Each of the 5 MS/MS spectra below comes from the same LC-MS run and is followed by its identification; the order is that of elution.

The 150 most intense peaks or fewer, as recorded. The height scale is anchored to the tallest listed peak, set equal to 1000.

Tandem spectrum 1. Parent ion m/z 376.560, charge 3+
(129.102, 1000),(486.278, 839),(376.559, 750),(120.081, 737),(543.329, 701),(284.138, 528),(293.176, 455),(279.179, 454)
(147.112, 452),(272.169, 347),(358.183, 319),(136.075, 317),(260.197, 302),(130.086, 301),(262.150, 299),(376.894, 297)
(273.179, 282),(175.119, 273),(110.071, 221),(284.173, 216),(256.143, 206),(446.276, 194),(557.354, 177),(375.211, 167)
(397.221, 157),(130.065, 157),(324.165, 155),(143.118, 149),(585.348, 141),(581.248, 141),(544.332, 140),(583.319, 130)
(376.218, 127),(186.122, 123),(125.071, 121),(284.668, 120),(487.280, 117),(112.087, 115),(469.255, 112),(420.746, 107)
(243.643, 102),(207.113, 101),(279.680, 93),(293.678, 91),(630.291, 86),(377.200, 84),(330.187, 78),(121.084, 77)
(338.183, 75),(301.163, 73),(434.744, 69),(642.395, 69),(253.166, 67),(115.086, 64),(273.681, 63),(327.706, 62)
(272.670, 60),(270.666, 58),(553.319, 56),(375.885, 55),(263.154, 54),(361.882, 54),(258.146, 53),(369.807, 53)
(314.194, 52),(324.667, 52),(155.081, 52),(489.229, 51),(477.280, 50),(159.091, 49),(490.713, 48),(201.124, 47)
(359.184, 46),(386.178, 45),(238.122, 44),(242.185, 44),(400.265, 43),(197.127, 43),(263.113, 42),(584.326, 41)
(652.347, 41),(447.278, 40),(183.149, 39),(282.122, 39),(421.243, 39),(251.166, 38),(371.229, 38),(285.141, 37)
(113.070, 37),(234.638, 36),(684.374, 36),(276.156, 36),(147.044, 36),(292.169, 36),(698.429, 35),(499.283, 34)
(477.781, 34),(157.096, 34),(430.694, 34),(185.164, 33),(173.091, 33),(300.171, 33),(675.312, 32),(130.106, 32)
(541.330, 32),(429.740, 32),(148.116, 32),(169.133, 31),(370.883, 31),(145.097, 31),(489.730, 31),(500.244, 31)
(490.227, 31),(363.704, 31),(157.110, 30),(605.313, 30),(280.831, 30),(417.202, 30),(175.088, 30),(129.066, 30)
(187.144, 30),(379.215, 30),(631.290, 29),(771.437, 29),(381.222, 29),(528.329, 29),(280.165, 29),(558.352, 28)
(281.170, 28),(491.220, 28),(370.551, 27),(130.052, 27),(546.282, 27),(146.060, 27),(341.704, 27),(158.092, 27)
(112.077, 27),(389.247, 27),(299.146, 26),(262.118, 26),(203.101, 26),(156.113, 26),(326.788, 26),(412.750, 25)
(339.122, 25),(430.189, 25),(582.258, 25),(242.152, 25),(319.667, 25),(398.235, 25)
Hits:
1) RGSGKVPWLK (99%)
Mods: none | Theoretical neutral mass: 1126.6611 Da | Measured neutral mass: 1126.658 Da | Order taken from the database: R1-S3
Assigned peaks: 147.112 y1+, 260.197 y2+, 446.276 y3+, 543.329 y4+, 272.169 y4++, 642.395 y5+, 301.163 b3+, 358.183 b4+, 486.278 b5+, 243.643 b5++, 585.348 b6+, 293.176 b6++, 341.704 b7++, 434.744 b8++, 129.102 y1-H2O+, 130.086 y1-NH3+, 242.185 y2-H2O+, 477.280 y9-H2O++, 284.138 b3-NH3+, 469.255 b5-NH3+, 234.638 b5-H2O++, 284.173 b6-H2O++, 330.187 a4+, 557.354 a6+, 370.883 p-NH3+++, 376.559 p+++, 169.133 int(VP-CO), 186.122 int(GK), 197.127 int(VP), 300.171 int(WL), 397.221 int(PWL), 112.087 immonium R-NH3, 159.091 immonium W, 148.116 y1+ isotope, 272.670 y4++ isotope, 285.141 b3-NH3+ isotope, 293.678 b6++ isotope, 359.184 b4+ isotope, 376.894 p+++ isotope, 447.278 y3+ isotope, 477.781 y9-H2O++ isotope, 487.280 b5+ isotope, 544.332 y4+ isotope

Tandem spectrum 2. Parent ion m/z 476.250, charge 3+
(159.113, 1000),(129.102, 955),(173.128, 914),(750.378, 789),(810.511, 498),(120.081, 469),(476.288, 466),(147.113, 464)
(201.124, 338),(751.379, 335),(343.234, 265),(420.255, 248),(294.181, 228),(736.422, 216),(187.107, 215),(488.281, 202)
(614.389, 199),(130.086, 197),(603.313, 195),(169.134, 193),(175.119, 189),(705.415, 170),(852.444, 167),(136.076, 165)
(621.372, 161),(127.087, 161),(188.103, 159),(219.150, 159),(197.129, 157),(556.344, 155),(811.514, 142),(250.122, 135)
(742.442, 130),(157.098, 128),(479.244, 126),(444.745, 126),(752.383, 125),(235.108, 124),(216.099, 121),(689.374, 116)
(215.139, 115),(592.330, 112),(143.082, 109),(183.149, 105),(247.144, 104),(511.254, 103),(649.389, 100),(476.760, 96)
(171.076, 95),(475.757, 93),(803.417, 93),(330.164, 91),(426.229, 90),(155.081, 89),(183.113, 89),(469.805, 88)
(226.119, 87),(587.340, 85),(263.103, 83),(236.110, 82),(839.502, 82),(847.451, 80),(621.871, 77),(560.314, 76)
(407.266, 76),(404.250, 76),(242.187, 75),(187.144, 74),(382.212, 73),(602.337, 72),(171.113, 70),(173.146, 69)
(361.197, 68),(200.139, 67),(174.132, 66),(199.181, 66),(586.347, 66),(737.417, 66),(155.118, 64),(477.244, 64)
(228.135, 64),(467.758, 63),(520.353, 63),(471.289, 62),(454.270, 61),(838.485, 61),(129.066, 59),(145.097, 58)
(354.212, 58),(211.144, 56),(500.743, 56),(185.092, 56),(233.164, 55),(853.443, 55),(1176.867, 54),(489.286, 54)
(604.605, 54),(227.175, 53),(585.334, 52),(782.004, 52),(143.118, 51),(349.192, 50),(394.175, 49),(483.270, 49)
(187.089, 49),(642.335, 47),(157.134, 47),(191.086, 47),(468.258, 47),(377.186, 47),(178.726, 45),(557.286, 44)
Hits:
1) GPAGVELNSMQPVK (90%)
Mods: none | Theoretical neutral mass: 1425.7286 Da | Measured neutral mass: 1425.728 Da | Order taken from the database: G1-P2, G4-V5, P12-V13
Assigned peaks: 147.113 y1+, 343.234 y3+, 471.289 y4+, 602.337 y5+, 689.374 y6+, 803.417 y7+, 155.081 b2+, 226.119 b3+, 382.212 b5+, 511.254 b6+, 129.102 y1-H2O+, 130.086 y1-NH3+, 454.270 y4-NH3+, 127.087 a2+, 354.212 a5+

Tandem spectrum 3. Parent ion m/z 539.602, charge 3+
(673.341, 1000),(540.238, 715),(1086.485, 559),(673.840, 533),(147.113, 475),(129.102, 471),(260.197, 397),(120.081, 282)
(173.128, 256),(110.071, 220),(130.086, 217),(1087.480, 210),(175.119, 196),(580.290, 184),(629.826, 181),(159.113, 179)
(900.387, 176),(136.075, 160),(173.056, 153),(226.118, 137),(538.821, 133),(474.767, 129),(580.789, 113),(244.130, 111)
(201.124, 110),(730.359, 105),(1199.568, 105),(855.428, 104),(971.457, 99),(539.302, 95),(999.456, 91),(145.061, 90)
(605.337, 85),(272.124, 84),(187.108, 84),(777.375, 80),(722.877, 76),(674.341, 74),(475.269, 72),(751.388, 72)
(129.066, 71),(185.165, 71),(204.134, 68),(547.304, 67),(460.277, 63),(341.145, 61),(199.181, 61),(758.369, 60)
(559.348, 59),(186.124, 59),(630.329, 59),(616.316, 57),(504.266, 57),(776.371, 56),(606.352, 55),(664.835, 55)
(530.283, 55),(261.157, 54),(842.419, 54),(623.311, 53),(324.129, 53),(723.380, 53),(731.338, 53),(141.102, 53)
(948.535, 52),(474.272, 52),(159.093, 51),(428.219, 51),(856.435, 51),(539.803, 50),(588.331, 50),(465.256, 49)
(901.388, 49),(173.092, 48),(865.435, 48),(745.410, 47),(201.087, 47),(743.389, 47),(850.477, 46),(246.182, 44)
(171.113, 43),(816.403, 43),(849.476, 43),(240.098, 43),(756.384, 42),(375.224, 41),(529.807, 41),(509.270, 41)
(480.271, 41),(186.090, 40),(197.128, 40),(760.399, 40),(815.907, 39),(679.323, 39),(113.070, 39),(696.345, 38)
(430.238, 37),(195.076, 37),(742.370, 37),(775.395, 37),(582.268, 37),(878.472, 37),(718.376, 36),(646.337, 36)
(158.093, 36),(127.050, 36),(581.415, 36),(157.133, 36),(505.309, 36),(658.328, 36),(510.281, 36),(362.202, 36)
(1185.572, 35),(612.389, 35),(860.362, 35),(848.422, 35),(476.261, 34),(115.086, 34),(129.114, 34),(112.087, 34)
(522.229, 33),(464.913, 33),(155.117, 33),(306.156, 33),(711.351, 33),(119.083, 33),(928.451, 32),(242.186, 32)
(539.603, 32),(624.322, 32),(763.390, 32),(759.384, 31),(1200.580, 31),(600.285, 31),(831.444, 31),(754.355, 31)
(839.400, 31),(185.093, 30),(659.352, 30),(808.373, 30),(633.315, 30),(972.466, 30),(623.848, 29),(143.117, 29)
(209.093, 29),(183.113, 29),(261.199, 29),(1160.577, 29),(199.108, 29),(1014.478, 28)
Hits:
1) DGVSVSRWPEEDLK (99%)
Mods: none | Theoretical neutral mass: 1615.7842 Da | Measured neutral mass: 1615.784 Da | Order taken from the database: S6-W8, P9-E10
Assigned peaks: 147.113 y1+, 260.197 y2+, 375.224 y3+, 504.266 y4+, 730.359 y6+, 580.290 y9++, 629.826 y10++, 673.341 y11++, 722.877 y12++, 751.388 y13++, 173.056 b2+, 272.124 b3+, 129.102 y1-H2O+, 130.086 y1-NH3+, 242.186 y2-H2O+, 341.145 b4-H2O+, 145.061 a2+, 244.130 a3+, 539.603 p+++, 430.238 int(SVSR), 112.087 immonium R-NH3, 129.114 immonium R, 159.093 immonium W, 261.199 y2+ isotope, 580.789 y9++ isotope, 630.329 y10++ isotope, 673.840 y11++ isotope, 674.341 y11++ 2nd isotope, 723.380 y12++ isotope

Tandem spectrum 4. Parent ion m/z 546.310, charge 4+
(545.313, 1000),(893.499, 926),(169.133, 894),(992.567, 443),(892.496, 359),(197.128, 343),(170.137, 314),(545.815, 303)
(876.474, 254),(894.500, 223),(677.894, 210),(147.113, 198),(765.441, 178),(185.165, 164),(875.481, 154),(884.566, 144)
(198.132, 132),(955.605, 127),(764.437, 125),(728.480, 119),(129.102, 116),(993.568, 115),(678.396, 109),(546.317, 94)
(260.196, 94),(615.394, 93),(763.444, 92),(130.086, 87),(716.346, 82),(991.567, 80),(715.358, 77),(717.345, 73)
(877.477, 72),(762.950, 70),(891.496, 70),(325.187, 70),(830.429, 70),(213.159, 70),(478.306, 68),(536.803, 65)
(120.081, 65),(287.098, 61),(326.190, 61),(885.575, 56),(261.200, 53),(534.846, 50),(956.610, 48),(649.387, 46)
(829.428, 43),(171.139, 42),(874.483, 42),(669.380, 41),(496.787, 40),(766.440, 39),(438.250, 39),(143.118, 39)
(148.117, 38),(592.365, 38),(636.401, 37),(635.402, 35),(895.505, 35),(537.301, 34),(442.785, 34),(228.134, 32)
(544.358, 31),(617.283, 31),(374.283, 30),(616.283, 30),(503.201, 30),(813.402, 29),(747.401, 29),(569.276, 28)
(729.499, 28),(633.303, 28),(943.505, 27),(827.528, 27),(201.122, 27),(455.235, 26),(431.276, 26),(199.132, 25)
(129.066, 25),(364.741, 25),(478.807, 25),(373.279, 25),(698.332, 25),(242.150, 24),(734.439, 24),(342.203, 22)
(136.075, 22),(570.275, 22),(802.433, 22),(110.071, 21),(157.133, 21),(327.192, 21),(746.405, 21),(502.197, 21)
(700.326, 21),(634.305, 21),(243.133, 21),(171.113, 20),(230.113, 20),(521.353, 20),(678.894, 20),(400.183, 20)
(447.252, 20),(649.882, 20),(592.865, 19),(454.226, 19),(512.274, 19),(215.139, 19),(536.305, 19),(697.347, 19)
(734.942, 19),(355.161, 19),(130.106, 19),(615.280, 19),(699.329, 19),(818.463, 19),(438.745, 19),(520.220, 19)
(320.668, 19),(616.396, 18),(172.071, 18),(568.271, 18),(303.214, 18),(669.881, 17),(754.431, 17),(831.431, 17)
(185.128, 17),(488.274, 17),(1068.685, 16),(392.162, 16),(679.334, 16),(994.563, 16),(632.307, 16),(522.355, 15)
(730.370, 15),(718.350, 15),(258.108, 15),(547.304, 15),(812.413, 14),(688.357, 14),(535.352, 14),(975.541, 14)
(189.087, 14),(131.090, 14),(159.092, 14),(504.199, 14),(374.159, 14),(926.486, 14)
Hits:
1) VIESTQGLGNDLAGVLALQRK (99%)
Mods: none | Theoretical neutral mass: 2181.2117 Da | Measured neutral mass: 2181.211 Da | Order taken from the database: V1-I2, S4-Q6, G14-V15
Assigned peaks: 147.113 y1+, 303.214 y2+, 431.276 y3+, 544.358 y4+, 615.394 y5+, 728.480 y6+, 364.741 y6++, 884.566 y8+, 442.785 y8++, 955.605 y9+, 478.306 y9++, 1068.685 y10+, 534.846 y10++, 592.365 y11++, 649.387 y12++, 677.894 y13++, 734.439 y14++, 762.950 y15++, 213.159 b2+, 342.203 b3+, 715.358 b7+, 129.102 y1-H2O+, 130.086 y1-NH3+, 669.380 y13-NH3++, 754.431 y15-NH3++, 818.463 y16-NH3++, 512.274 b5-H2O+, 697.347 b7-H2O+, 698.332 b7-NH3+, 185.165 a2+, 228.134 int(GLG), 242.150 int(LAG), 287.098 int(GND), 400.183 int(LGND), 130.106 y1-H2O+ isotope, 131.090 y1-NH3+ isotope, 148.117 y1+ isotope, 478.807 y9++ isotope, 535.352 y10++ isotope, 592.865 y11++ isotope, 616.396 y5+ isotope, 649.882 y12++ isotope, 669.881 y13-NH3++ isotope, 678.396 y13++ isotope, 678.894 y13++ 2nd isotope, 734.942 y14++ isotope, 885.575 y8+ isotope, 956.610 y9+ isotope

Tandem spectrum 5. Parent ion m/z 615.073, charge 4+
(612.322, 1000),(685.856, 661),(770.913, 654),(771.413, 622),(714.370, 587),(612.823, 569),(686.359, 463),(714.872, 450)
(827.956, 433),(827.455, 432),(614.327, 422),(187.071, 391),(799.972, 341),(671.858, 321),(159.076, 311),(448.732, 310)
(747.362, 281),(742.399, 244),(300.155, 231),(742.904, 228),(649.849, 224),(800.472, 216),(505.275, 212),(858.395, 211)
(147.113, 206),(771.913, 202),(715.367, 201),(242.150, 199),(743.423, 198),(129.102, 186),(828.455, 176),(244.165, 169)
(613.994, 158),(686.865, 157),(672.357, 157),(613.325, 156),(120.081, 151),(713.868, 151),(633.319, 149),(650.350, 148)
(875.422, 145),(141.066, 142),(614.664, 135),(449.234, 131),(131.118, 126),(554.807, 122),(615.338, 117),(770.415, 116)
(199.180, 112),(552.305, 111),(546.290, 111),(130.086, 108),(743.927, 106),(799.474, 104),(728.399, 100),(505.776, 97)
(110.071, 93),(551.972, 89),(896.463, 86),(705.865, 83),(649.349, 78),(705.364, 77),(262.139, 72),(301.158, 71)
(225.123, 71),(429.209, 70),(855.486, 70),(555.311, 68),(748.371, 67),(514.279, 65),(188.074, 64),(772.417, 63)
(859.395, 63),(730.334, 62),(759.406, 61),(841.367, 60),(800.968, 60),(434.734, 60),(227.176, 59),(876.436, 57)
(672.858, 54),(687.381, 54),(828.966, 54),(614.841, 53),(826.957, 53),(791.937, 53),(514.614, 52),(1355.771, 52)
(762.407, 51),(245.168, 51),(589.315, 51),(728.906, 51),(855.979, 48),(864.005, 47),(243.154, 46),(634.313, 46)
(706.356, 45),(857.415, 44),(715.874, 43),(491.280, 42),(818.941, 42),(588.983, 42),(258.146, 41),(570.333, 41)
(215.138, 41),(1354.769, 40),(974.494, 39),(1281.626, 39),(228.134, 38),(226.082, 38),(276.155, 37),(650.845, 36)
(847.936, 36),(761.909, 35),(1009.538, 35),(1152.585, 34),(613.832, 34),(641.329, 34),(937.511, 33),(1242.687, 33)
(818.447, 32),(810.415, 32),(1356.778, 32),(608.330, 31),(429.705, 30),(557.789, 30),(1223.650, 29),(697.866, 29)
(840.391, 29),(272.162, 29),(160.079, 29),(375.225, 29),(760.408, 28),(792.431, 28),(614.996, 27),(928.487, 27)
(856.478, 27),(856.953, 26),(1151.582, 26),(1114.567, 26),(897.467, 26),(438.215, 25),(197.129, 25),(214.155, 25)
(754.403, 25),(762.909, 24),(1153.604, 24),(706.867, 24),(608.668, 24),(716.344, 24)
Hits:
1) SVDRTSLHIVDFLVQNSGNLDK (99%)
Mods: none | Theoretical neutral mass: 2456.2660 Da | Measured neutral mass: 2456.263 Da | Order taken from the database: S1-L7, G18-N19
Assigned peaks: 147.113 y1+, 262.139 y2+, 375.225 y3+, 546.290 y5+, 633.319 y6+, 747.362 y7+, 875.422 y8+, 438.215 y8++, 974.494 y9+, 759.406 b7+, 896.463 b8+, 448.732 b8++, 1009.538 b9+, 505.275 b9++, 554.807 b10++, 1223.650 b11+, 612.322 b11++, 685.856 b12++, 742.399 b13++, 791.937 b14++, 129.102 y1-H2O+, 130.086 y1-NH3+, 730.334 y7-NH3+, 857.415 y8-H2O+, 858.395 y8-NH3+, 429.209 y8-H2O++, 429.705 y8-NH3++, 110.071 immonium H, 120.081 immonium F, 449.234 b8++ isotope, 505.776 b9++ isotope, 555.311 b10++ isotope, 612.823 b11++ isotope, 613.325 b11++ 2nd isotope, 613.832 b11++ 3rd isotope, 686.359 b12++ isotope, 686.865 b12++ 2nd isotope, 742.904 b13++ isotope, 748.371 y7+ isotope, 760.408 b7+ isotope, 859.395 y8-NH3+ isotope, 897.467 b8+ isotope

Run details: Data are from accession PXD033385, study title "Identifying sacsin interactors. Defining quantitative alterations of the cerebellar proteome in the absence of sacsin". Organisms in this study: Homo sapiens and Mus musculus. Sample details: strain: C57BL/6; material: cerebellum; genotype: wild type; extract: whole tissue lysate (8 M urea); method: Orbitrap Exploris 480. The proteins underwent trypsin digestion. The spectra were recorded with HCD fragmentation.